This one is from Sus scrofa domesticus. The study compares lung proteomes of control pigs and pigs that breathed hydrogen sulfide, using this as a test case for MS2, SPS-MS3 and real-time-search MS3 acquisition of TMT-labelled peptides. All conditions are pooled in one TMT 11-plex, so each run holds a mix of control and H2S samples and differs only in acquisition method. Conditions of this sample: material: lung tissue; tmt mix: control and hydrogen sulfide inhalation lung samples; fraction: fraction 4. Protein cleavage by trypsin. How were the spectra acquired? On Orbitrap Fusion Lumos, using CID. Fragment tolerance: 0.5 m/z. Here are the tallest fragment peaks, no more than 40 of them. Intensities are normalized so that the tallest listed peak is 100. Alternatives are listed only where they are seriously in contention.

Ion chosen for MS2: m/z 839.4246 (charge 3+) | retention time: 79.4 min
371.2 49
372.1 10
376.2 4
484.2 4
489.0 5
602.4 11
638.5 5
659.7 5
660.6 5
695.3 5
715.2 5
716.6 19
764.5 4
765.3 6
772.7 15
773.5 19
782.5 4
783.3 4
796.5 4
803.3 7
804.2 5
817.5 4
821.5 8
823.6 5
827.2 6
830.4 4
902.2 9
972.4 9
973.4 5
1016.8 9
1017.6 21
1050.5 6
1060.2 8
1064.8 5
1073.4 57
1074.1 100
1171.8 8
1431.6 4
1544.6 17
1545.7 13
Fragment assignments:
  371.2 y3
  484.2 y4
  972.4 y8
  803.3 b5
  1060.2 b7
  659.7 b9^2+
  1431.6 b10
  716.6 b10^2+
  1544.6 b11
  772.7 b11^2+
  902.2 b13^2+
  1016.8 b15^2+
  1073.4 b16^2+
  1171.8 b18^2+
  372.1 y3 iso1
  973.4 y8 iso1
  1545.7 b11 iso1
First choice: (+229.16)-AM(+15.99)ELLQEEELIEEDDIPVR (very likely)
Modifications: a TMT 6/10/11-plex tag on the N-terminus and oxidation on M2; Formula: C105[13C]4H179N24[15N]O40S; Calculated mass: 2515.2566 Da; Mass error: -1.9 ppm; Share of listed intensity explained: 50%; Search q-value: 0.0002; Order not shown by the fragments: A1-L5, Q6-E7, P17-V18